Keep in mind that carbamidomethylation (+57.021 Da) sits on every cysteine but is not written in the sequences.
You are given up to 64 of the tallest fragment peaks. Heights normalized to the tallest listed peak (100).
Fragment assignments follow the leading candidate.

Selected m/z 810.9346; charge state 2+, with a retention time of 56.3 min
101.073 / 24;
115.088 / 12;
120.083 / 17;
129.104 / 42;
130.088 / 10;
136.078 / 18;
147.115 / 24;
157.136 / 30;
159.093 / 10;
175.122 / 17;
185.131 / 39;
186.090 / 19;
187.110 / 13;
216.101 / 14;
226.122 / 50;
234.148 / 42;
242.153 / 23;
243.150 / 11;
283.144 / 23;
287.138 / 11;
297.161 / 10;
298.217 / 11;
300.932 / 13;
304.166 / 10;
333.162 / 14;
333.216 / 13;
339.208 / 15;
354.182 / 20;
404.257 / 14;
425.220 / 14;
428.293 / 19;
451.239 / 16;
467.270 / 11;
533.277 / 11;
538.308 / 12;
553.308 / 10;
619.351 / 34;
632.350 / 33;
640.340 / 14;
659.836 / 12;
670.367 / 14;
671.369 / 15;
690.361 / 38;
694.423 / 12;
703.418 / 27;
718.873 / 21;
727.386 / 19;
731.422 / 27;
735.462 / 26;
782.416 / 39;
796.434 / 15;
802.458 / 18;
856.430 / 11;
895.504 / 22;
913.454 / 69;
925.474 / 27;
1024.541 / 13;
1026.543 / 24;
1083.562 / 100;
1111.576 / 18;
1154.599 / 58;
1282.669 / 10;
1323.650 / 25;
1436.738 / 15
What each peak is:
- Imm-F, 120.083
- y1-H2O, 129.104
- y1-NH3, 130.088
- y1, 147.115
- a2, 157.136
- b2, 185.131
- b3, 298.217
- y5, 553.308
- y6, 640.340
- y14^2+, 718.873
- y8, 796.434
- y9, 925.474
- y10, 1024.541
- y13, 1323.650
- y14, 1436.738
Potential peptides: {"ALIAN[Ammonia-loss]MVEGVSTGFTK": "favoured"}
Precursor neutral mass: 1619.855 Da

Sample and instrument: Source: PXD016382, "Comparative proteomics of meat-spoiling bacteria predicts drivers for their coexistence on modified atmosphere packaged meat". Sample details: material: bacterial cells; medium: meat simulation medium; time: exponential growth phase. The digesting enzyme was trypsin. Acquisition details: instrument Q Exactive HF-X, fragmentation HCD.